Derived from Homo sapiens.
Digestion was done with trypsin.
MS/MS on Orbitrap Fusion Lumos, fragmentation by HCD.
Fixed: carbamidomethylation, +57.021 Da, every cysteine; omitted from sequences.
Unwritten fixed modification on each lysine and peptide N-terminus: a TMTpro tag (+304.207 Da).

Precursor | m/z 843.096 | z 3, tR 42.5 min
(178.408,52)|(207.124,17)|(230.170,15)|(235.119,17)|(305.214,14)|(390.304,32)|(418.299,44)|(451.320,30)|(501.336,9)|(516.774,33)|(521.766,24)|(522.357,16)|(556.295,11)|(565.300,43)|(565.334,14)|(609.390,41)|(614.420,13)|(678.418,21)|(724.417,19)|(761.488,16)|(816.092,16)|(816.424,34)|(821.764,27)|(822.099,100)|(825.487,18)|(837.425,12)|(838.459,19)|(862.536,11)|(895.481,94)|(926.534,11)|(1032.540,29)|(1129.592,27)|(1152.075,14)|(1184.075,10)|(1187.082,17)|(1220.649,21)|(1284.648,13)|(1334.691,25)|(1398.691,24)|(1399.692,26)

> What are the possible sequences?
IM[Oxidation]LFTNEDNPHGNDSAK, probability 0.99

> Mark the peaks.
207.124 internal PH-CO
235.119 internal PH
305.214 intact tag
390.304 a1
418.299 b1
451.320 y1
501.336 b2-CH4SO
516.774 y7++
522.357 y2
556.295 y8-H2O++
565.300 y8++
565.334 b2
609.390 y3
614.420 b3-CH4SO
678.418 b3
724.417 y4
761.488 b4-CH4SO
821.764 p-CH4SO+++
825.487 b4
837.425 p-NH3+++
838.459 y5
862.536 b5-CH4SO
895.481 y6
926.534 b5
1032.540 y7
1129.592 y8
1220.649 b8-CH4SO
1284.648 b8
1334.691 b9-CH4SO
1398.691 b9
1399.692 b9 isotope

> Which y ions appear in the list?
y1, y2, y3, y4, y5, y6, y7 and y8.

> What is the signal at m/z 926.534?
The ion b5 accounts for m/z 926.534: the first 5 residues (IMLFT), charge 1+.

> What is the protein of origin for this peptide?
X-ray repair cross-complementing protein 6 (XRCC6, P12956), residues 166 to 182.

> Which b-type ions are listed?
b1, b2, b3, b4, b5, b8 and b9.